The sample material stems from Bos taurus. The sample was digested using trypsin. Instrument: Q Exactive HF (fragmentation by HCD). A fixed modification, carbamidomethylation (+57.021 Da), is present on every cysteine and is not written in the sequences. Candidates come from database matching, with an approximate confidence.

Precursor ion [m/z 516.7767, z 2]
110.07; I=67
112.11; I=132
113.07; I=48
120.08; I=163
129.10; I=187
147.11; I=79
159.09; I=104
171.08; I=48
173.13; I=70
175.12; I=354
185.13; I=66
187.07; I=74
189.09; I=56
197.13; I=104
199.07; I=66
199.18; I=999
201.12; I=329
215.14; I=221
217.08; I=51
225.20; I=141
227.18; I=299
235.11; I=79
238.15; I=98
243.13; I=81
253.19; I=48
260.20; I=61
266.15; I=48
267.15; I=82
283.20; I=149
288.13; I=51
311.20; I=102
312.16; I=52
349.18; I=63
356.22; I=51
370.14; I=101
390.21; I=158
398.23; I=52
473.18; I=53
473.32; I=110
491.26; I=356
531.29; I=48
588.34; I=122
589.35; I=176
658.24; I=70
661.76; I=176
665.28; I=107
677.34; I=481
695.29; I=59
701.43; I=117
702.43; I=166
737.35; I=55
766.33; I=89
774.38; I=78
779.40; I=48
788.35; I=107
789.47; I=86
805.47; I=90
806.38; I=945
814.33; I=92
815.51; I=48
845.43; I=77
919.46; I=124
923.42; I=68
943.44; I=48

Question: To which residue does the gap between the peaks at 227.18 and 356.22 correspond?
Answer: The residue matching the gap of 129.04 is glutamate (E), residue mass 129.04.

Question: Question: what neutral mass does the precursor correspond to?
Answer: That works out to 1031.539 Da: (m/z − 1.00728) × 2.

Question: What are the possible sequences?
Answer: LIEWTSAGR
Conf.: very high

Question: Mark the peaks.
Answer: 199.18 [a2], 806.38 [y7], 677.34 [y6], 491.26 [y5], 175.12 [y1], 227.18 [b2], 215.14 [IE-CO internal], 390.21 [y4], 919.46 [y8], 159.09 [immonium W], 243.13 [IE internal], 189.09 [TS internal], 288.13 [WT internal], 356.22 [b3], 171.08 [TS-H2O internal]

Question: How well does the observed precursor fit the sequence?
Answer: Against the calculated m/z of 516.7773, the error is -1.1 ppm.